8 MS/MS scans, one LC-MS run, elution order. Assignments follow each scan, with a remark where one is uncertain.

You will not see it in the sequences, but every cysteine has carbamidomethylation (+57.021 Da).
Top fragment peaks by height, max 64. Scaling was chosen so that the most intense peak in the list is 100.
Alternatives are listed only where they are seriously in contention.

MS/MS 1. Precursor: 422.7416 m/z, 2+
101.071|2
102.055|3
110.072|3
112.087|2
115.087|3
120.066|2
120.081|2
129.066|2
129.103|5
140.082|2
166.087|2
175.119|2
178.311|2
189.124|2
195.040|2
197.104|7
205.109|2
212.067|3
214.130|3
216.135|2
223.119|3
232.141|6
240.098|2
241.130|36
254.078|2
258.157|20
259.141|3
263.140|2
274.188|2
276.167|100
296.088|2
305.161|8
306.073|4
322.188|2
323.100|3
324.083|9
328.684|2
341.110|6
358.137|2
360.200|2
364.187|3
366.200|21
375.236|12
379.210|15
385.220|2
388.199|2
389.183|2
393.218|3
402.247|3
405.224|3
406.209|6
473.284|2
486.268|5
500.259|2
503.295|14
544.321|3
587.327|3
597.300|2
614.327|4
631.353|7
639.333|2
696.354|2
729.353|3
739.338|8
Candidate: GRSGAARGL, 85%
Mods: none
Matched intensity: 9%
Bond coverage: 4 of 8
Peaks accounted for: {"y2": 189.12, "y6": 544.32, "y7": 631.35, "b2": 214.13, "b6": 500.26, "b7^2": 328.68, "y7-17": 614.33, "b2-17": 197.10, "b7-17": 639.33, "b8-17": 696.35, "R-17 immonium": 112.09}

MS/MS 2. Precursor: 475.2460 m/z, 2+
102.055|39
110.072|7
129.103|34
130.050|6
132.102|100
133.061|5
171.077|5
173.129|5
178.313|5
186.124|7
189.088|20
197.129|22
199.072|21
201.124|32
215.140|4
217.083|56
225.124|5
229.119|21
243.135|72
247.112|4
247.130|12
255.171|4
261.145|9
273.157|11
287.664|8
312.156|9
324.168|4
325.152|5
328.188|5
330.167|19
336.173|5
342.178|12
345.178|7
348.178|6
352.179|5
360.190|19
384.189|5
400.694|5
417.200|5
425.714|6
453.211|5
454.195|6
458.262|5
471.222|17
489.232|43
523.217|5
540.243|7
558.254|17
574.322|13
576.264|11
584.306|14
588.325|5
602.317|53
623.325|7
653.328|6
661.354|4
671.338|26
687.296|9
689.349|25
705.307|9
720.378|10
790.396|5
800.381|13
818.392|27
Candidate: SGKSEISEL, 99%
Mods: none
Matched intensity: 71%
Bond coverage: 6 of 8
Peaks accounted for: {"y1": 132.10, "y2": 261.15, "y3": 348.18, "b3": 273.16, "b4": 360.19, "b5": 489.23, "b6": 602.32, "b7": 689.35, "b7^2": 345.18, "b8": 818.39, "y2-18": 243.14, "y3-18": 330.17, "b4-18": 342.18, "b5-18": 471.22, "b6-18": 584.31, "b7-18": 671.34, "b7-18^2": 336.17, "b8-18": 800.38, "b8-18^2": 400.69, "a6": 574.32, "a7": 661.35, "a8": 790.40, "internal-IS-28": 173.13, "internal-GK": 186.12, "internal-SE-28": 189.09, "internal-SE-18": 199.07, "internal-IS": 201.12, "internal-SE": 217.08, "internal-SEIS": 417.20, "internal-KSEI": 458.26, "E immonium": 102.06}

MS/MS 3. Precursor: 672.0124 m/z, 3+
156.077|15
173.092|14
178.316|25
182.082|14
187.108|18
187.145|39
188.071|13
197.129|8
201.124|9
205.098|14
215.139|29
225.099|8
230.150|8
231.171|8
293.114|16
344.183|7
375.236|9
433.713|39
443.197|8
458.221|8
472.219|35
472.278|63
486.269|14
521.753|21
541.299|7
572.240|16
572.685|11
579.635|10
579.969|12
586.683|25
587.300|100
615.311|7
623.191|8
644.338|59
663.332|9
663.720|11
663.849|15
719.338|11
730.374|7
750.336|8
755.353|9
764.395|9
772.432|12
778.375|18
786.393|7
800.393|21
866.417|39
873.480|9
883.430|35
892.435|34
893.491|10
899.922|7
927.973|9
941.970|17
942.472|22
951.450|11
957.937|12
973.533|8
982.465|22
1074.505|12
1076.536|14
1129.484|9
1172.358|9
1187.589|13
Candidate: unidentified

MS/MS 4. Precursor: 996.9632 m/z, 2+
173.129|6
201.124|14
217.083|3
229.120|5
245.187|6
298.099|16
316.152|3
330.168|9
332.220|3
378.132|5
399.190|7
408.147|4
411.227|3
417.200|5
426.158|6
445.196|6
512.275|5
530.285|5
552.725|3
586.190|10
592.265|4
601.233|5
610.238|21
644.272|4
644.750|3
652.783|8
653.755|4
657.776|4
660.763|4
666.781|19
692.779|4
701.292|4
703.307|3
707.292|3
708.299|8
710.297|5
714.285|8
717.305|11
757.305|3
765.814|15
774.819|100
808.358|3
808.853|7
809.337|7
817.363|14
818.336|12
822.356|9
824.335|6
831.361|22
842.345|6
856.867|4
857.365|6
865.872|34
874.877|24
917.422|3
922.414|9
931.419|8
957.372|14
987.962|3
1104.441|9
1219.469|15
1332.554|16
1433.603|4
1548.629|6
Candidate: HCQCKQDFN[+0.9840]ITDISLL, 99%
Mods: deamidation on N9
Matched intensity: 79%
Bond coverage: 14 of 15
Peaks accounted for: {"y2": 245.19, "y3": 332.22, "b2": 298.10, "b3": 426.16, "b4": 586.19, "b5": 714.29, "b6": 842.35, "b7": 957.37, "b8": 1104.44, "b8^2": 552.73, "b9": 1219.47, "b9^2": 610.24, "b10": 1332.55, "b10^2": 666.78, "b11": 1433.60, "b11^2": 717.31, "b12": 1548.63, "b12^2": 774.82, "b13^2": 831.36, "b14^2": 874.88, "b15^2": 931.42, "b3-18": 408.15, "b6-18": 824.34, "b9-18^2": 601.23, "b10-18^2": 657.78, "b11-18^2": 708.30, "b12-18^2": 765.81, "b13-18^2": 822.36, "b14-18^2": 865.87, "b15-18^2": 922.41, "precursor-18^2": 987.96, "internal-IS-28": 173.13, "internal-IS": 201.12, "internal-TD": 217.08, "internal-N[+0.9840]I": 229.12, "internal-DIS": 316.15, "internal-N[+0.9840]IT": 330.17, "internal-DFN[+0.9840]": 378.13, "internal-TDIS": 417.20, "internal-N[+0.9840]ITD": 445.20}

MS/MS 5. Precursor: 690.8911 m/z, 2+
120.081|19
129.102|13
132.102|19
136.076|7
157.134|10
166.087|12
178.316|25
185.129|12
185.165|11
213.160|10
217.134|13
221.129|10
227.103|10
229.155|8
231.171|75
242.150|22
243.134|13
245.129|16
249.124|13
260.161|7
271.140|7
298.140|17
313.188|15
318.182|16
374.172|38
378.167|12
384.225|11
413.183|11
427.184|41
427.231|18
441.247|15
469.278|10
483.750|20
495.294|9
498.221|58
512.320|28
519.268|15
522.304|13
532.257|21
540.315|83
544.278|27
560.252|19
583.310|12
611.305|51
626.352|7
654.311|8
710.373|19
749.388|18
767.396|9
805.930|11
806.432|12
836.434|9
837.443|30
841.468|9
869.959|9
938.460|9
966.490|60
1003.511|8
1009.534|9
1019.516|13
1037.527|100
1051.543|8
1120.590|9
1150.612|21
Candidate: LAGAAGVPAEEAIVL, 99%
Mods: none
Matched intensity: 57%
Bond coverage: 11 of 14
Peaks accounted for: {"y1": 132.10, "y2": 231.17, "y8": 841.47, "b2": 185.13, "b3": 242.15, "b4": 313.19, "b5": 384.23, "b6": 441.25, "b7": 540.32, "b10": 837.44, "b11": 966.49, "b12": 1037.53, "b13": 1150.61, "y2-18": 213.16, "b7-18": 522.30, "b12-18": 1019.52, "a2": 157.13, "a7": 512.32, "a12": 1009.53, "internal-AGAA": 271.14, "internal-PAE": 298.14, "internal-PAEE": 427.18, "internal-PAEEA": 498.22, "internal-PAEEAI": 611.31}

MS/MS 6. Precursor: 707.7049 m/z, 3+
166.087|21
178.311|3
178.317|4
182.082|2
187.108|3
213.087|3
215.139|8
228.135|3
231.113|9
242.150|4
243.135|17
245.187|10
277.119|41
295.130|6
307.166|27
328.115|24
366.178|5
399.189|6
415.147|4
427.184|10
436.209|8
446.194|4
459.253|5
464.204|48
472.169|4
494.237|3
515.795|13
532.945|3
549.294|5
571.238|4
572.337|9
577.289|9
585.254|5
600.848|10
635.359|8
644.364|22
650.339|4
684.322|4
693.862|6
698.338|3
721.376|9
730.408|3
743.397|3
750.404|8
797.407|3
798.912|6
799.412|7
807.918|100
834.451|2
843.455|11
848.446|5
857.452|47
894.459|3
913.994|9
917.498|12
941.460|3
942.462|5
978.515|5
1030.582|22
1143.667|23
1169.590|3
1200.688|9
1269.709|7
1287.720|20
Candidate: DIHQRAPVILGSPDDVLEF, 99%
Mods: none
Matched intensity: 71%
Bond coverage: 14 of 18
Peaks accounted for: {"y1": 166.09, "y2": 295.13, "b3": 366.18, "b4": 494.24, "b5": 650.34, "b6": 721.38, "b8": 917.50, "b8^2": 459.25, "b9": 1030.58, "b9^2": 515.80, "b10": 1143.67, "b10^2": 572.34, "b11": 1200.69, "b11^2": 600.85, "b12": 1287.72, "b12^2": 644.36, "b14^2": 750.40, "b15^2": 807.92, "b16^2": 857.45, "b17^2": 913.99, "b18^2": 978.52, "y2-18": 277.12, "b12-18": 1269.71, "b12-18^2": 635.36, "b15-18^2": 798.91, "b15-17^2": 799.41, "b16-18^2": 848.45, "internal-PD": 213.09, "internal-LE-28": 215.14, "internal-LE": 243.14, "internal-PDD": 328.12, "internal-SPDD": 415.15, "internal-PDDV": 427.18}

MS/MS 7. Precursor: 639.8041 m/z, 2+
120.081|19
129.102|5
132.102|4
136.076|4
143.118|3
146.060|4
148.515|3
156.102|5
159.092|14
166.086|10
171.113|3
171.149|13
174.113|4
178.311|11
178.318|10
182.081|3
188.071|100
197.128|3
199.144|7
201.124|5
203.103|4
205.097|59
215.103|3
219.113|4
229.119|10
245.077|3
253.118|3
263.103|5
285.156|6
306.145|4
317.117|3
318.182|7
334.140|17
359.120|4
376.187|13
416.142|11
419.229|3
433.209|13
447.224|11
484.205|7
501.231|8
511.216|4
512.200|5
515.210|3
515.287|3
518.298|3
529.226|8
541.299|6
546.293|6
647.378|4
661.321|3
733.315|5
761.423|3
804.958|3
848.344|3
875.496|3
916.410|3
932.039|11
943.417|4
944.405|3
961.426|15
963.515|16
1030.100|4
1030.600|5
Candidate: IDFAVDENGLW, 99%
Mods: none
Matched intensity: 42%
Bond coverage: 7 of 10
Peaks accounted for: {"y1": 205.10, "y2": 318.18, "y6": 733.32, "b2": 229.12, "b3": 376.19, "b4": 447.22, "b5": 546.29, "b6": 661.32, "b9": 961.43, "b9-18": 943.42, "b9-17": 944.41, "a2": 201.12, "a4": 419.23, "a5": 518.30, "internal-NGL": 285.16, "internal-DFA": 334.14, "internal-DEN": 359.12, "internal-DENG": 416.14, "internal-DFAV": 433.21, "F immonium": 120.08, "W immonium": 159.09}

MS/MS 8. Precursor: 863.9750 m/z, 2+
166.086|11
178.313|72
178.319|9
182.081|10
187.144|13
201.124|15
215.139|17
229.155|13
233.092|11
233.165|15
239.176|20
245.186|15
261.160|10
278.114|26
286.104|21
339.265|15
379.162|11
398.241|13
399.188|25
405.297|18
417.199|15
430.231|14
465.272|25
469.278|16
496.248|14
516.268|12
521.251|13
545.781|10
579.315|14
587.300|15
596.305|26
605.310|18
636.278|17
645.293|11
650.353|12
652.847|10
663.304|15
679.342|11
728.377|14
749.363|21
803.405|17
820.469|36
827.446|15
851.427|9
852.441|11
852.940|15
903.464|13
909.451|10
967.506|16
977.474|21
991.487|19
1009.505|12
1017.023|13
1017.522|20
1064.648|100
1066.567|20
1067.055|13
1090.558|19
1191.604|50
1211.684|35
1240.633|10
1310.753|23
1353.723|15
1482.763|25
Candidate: N[+0.9840]TSIVM[+15.9949]PPRNLLELL, 90%
Mods: deamidation on N1 and oxidation on M6
Matched intensity: 27%
Bond coverage: 6 of 14
Peaks accounted for: {"y2": 245.19, "y9": 1064.65, "y10": 1211.68, "y11": 1310.75, "b4": 417.20, "b5": 516.27, "b6": 663.30, "b11": 1240.63, "b12": 1353.72, "b13": 1482.76, "b3-18": 286.10, "b4-18": 399.19, "b6-18": 645.29}

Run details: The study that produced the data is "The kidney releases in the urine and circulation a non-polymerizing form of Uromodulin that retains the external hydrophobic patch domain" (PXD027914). Biological source: Homo sapiens. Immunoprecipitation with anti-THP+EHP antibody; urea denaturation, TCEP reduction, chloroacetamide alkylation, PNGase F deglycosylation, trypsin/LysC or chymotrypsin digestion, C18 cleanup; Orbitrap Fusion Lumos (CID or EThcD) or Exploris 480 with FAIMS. Recorded for this sample: method: Orbitrap Fusion Lumos, chymotrypsin digest, EThcD. Peptides were produced with chymotrypsin as the protease. These are HCD spectra.